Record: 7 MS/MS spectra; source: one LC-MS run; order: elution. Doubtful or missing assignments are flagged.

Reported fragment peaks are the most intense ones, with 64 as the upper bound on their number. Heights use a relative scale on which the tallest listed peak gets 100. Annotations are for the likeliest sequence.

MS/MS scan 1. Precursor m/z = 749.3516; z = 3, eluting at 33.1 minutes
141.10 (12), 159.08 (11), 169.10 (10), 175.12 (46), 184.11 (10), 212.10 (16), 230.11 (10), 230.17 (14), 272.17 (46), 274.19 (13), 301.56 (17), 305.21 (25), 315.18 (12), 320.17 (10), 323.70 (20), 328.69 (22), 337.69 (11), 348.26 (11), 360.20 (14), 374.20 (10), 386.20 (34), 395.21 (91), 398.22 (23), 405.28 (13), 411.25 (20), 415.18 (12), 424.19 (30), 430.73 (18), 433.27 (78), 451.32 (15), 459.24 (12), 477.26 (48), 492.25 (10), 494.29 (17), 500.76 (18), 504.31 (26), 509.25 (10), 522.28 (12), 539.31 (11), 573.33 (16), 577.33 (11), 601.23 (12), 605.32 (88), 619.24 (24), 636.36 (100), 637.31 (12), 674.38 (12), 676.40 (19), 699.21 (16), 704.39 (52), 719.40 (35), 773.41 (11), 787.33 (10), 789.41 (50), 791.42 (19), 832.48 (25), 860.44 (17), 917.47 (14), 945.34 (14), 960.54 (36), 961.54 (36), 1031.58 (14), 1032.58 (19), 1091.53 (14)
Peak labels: 175.12: y1; 212.10: internal AGT-18; 230.11: internal AGT; 274.19: y2; 305.21: cleaved tag; 360.20: y6-98^2; 405.28: a1; 411.25: y3; 433.27: b1; 504.31: b2; 522.28: y4-17; 539.31: y4; 573.33: b3-98; 636.36: y5; 674.38: b4-98; 719.40: y6-98; 789.41: b5-98; 832.48: y7-98; 860.44: b6-98; 917.47: b7-98; 960.54: y9-98; 961.54: y9-98 M+1; 1031.58: y10-98; 1032.58: y10-98 M+1
Suggested sequence: (+304.21)-QAS(+79.97)TDAGTAGALT(+79.97)PQHVR as its M+1 isotope - 60%; or (+304.21)-QAST(+79.97)DAGTAGALT(+79.97)PQHVR as its M+1 isotope - 35%
The peaks do not settle the modification site.

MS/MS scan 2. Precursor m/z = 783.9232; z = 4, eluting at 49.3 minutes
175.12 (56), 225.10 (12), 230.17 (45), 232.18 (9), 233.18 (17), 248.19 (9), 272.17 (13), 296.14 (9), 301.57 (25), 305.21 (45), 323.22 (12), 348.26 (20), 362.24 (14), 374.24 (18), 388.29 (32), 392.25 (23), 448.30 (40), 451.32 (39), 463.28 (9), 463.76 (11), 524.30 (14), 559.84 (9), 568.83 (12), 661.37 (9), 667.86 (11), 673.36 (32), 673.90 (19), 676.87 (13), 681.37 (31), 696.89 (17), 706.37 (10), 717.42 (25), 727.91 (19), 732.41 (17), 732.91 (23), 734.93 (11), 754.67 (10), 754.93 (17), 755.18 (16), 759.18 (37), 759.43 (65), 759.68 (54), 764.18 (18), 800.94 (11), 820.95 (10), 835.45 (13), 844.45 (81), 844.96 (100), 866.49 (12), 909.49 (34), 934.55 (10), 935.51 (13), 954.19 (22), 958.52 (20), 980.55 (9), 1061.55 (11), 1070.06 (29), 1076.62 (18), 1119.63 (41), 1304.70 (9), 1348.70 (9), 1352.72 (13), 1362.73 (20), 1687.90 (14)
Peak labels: 175.12: y1; 225.10: internal SH; 296.14: internal SHA; 305.21: cleaved tag; 362.24: b1; 448.30: b3^2; 463.28: b2; 463.76: y8^2; 559.84: b6-98^2; 568.83: y10^2; 661.37: y12^2; 673.36: y6; 673.90: b8-98^2; 696.89: y13^2; 717.42: b9-98^2; 732.41: y14^2; 732.91: y14^2 M+1; 759.18: parent-98^4; 759.43: parent-98^4 M+1; 759.68: parent-98^4 M+2; 800.94: y15^2; 835.45: y16-18^2; 844.45: y16^2; 844.96: y16^2 M+1; 909.49: y8-17; 1070.06: y21-98^2; 1119.63: y10-17; 1304.70: y12-17; 1362.73: b21-18^2; 1687.90: y16
Suggested sequence: (+304.21)-GTK(+304.21)PGS(+79.97)LDSHAAGQPLPRPSVSQR as its M+1 isotope - 98%
Chemical formula: C119[13C]14H222N37[15N]4O43P

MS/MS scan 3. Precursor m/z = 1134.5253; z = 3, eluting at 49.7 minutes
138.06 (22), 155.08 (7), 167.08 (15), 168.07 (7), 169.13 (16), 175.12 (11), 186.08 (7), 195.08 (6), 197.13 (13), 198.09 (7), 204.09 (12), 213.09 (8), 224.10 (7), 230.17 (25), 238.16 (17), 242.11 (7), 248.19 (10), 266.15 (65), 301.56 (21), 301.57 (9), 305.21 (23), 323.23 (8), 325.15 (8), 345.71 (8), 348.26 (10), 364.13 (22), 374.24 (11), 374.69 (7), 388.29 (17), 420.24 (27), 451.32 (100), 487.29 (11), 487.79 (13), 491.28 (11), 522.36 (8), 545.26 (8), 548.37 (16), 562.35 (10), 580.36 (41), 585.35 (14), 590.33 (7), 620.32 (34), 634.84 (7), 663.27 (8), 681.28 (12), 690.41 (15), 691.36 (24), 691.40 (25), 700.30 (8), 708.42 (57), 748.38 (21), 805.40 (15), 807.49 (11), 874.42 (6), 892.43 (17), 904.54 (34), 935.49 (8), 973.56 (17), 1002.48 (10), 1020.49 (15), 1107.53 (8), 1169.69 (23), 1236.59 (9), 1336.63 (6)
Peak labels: 155.08: internal PG; 169.13: internal PV-28; 197.13: internal PV; 224.10: internal PGS-18; 242.11: internal PGS; 305.21: cleaved tag; 345.71: y3-18^2; 364.13: internal PVS(+79.97); 420.24: b1; 451.32: y1; 487.29: y6-98^2; 487.79: y6-98^2 M+1; 491.28: b2; 562.35: y2-18; 580.36: y2; 585.35: y8-98^2; 620.32: b3; 690.41: y3-18; 691.36: b4; 691.40: y3-17; 708.42: y3; 748.38: b5; 805.40: b6; 807.49: y4; 874.42: b7-18; 892.43: b7; 904.54: y5; 973.56: y6-98; 1002.48: b8-18; 1020.49: b8; 1107.53: b9; 1169.69: y8-98; 1336.63: b11
Suggested sequence: (+304.21)-DAEAGGSQSQTPGSTASS(+79.97)EPVS(+79.97)PVQEK(+304.21) as its M+2 isotope - 25%; or (+304.21)-DAEAGGSQSQTPGSTAS(+79.97)SEPVS(+79.97)PVQEK(+304.21) as its M+2 isotope - 25%; or (+304.21)-DAEAGGSQSQTPGS(+79.97)TASSEPVS(+79.97)PVQEK(+304.21) as its M+2 isotope - 20%; or (+304.21)-DAEAGGSQSQTPGST(+79.97)ASSEPVS(+79.97)PVQEK(+304.21) as its M+2 isotope - 15%
The peaks do not settle the modification site.

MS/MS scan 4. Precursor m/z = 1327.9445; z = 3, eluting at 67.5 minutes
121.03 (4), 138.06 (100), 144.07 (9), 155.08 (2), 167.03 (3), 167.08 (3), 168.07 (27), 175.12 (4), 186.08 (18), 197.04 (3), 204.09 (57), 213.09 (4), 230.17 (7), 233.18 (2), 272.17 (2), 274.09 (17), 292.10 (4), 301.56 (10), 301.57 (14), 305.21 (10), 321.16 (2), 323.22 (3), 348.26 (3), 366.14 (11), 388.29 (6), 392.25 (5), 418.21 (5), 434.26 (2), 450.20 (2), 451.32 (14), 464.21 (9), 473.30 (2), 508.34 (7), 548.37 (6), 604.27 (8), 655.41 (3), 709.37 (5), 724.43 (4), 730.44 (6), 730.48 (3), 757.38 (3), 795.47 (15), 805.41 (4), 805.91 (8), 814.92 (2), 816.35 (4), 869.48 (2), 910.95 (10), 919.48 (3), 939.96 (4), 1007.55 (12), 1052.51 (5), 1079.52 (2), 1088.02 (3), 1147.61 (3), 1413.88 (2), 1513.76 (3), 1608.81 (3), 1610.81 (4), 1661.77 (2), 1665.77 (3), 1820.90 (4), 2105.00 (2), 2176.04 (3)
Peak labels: 305.21: cleaved tag; 392.25: b1; 451.32: y1; 508.34: y2; 655.41: y3; 709.37: b4; 724.43: y4-98; 795.47: y5-98; 910.95: b16^2; 919.48: b6-17; 1007.55: y7-98; 1052.51: b19^2; 1079.52: b20-17^2; 1088.02: b20^2; 1608.81: b14; 1820.90: b16
Suggested sequence: (+304.21)-SSTEARPGTSTAGTPDGPEAPPGPDAS(+79.97)PDAS(+79.97)FGK(+304.21) as its M+1 isotope - 90%
Chemical formula: C150[13C]14H258N40[15N]4O66P2

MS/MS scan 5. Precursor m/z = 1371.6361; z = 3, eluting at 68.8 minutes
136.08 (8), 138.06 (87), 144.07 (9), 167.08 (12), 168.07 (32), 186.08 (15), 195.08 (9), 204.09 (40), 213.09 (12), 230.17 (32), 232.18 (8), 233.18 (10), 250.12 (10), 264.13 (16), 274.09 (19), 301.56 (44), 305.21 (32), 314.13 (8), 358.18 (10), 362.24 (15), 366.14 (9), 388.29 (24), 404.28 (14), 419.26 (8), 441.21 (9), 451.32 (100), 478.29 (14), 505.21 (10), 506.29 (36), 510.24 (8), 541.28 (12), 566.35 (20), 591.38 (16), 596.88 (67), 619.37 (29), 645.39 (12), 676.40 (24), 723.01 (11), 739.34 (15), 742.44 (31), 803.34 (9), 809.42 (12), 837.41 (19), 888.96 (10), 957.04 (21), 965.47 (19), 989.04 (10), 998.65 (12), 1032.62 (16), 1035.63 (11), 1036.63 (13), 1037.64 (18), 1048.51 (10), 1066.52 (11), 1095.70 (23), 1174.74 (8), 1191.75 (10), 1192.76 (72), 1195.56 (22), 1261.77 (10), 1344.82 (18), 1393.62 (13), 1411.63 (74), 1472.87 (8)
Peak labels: 136.08: imm. Y; 305.21: cleaved tag; 314.13: internal TDP; 358.18: internal PPY; 362.24: b1; 419.26: b2; 451.32: y1; 478.29: a3; 505.21: internal PPYM(+15.99); 506.29: b3; 566.35: y2; 591.38: a4; 596.88: y5^2; 619.37: b4; 645.39: internal PK(+304.21)D; 676.40: b5; 742.44: internal PPK(+304.21)D; 998.65: y3; 1048.51: b8-17; 1095.70: y4; 1174.74: y5-18; 1192.76: y5; 1261.77: y6-98; 1393.62: b11-17
Suggested sequence: (+304.21)-GGSLGC(+57.02)QTETDPDTQS(+79.97)PPYM(+15.99)GATS(+79.97)PPK(+304.21)DK(+304.21) as its M+2 isotope - 30%; or (+304.21)-GGSLGC(+57.02)QTETDPDTQSPPY(+79.97)M(+15.99)GATS(+79.97)PPK(+304.21)DK(+304.21) as its M+2 isotope - 15%; or (+304.21)-GGSLGC(+57.02)QTETDPDT(+79.97)QSPPYM(+15.99)GATS(+79.97)PPK(+304.21)DK(+304.21) as its M+2 isotope - 10%; or (+304.21)-GGSLGC(+57.02)QTET(+79.97)DPDTQSPPYM(+15.99)GATS(+79.97)PPK(+304.21)DK(+304.21) as its M+2 isotope - 10%
The peaks do not settle the modification site.

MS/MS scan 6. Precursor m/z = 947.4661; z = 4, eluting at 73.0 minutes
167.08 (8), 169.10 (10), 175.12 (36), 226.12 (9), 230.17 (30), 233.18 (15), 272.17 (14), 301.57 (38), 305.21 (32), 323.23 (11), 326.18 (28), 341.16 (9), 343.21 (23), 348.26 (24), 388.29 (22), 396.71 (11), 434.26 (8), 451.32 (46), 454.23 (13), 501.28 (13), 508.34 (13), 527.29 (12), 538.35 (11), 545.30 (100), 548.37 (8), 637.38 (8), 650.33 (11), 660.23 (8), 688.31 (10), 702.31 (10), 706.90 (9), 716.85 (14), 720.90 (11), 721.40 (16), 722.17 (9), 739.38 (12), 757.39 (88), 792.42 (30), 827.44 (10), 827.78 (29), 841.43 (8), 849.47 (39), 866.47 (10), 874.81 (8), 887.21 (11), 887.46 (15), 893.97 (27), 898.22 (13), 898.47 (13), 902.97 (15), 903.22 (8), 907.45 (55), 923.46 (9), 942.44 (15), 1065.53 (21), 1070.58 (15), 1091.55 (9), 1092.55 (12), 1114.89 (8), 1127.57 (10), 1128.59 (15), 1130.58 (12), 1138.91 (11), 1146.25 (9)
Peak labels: 175.12: y1; 305.21: cleaved tag; 326.18: y3-17; 343.21: y3; 396.71: b4^2; 454.23: b5^2; 527.29: y5-18; 545.30: y5; 720.90: b7^2; 721.40: b7^2 M+1; 739.38: y7-18; 757.39: y7; 792.42: b4; 907.45: b5; 1070.58: b14^2
Suggested sequence: (+304.21)-SREDDTK(+304.21)PFGLAVDDRS(+79.97)PATT(+79.97)PDTTPAR as its M+2 isotope - 65%; or (+304.21)-SREDDTK(+304.21)PFGLAVDDRSPAT(+79.97)T(+79.97)PDTTPAR as its M+2 isotope - 15%; or (+304.21)-SREDDTK(+304.21)PFGLAVDDRS(+79.97)PAT(+79.97)TPDTTPAR as its M+2 isotope - 5%
The peaks do not settle the modification site.

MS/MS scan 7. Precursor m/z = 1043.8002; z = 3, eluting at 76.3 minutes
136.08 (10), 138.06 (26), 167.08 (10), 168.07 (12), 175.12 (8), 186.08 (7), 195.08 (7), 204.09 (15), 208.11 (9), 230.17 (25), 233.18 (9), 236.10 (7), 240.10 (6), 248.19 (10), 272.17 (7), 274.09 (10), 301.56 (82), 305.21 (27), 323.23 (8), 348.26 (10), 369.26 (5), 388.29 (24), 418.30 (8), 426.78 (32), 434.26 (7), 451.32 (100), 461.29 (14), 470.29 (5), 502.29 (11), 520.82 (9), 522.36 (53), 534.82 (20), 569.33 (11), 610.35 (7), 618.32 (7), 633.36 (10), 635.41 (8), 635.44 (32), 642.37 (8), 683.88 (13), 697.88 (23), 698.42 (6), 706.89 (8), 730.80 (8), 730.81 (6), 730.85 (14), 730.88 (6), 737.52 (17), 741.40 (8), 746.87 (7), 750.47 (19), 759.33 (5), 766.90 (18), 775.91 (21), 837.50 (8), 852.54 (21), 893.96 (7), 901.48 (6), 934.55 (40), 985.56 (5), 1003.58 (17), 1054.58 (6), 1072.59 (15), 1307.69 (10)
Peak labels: 305.21: cleaved tag; 369.26: b1^2; 426.78: b2^2; 451.32: y1; 461.29: b3-98^2; 502.29: y7-98^2; 522.36: y2; 534.82: b4-98^2; 618.32: b5-18^2; 635.44: y3; 642.37: b6-98^2; 706.89: b7-98^2; 737.52: b1; 746.87: b7-18^2; 750.47: y4; 837.50: y5; 852.54: b2; 934.55: y6; 1003.58: y7-98
Suggested sequence: (+304.21)-K(+304.21)DS(+79.97)FSQESS(+79.97)PS(+79.97)S(+79.97)PSDLAK(+304.21) - 35%; or (+304.21)-K(+304.21)DS(+79.97)FSQES(+79.97)S(+79.97)PSS(+79.97)PSDLAK(+304.21) - 20%; or (+304.21)-K(+304.21)DS(+79.97)FS(+79.97)QESS(+79.97)PSS(+79.97)PSDLAK(+304.21) - 20%; or (+304.21)-K(+304.21)DS(+79.97)FSQES(+79.97)SPS(+79.97)S(+79.97)PSDLAK(+304.21) - 10%
The peaks do not settle the modification site.

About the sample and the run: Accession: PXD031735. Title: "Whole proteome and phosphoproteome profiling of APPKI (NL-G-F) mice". Sample organism: Mus musculus. Conditions of this sample: material: brain. Protease for the digest: trypsin. Precursors were fragmented using HCD; instrument: Q Exactive HF.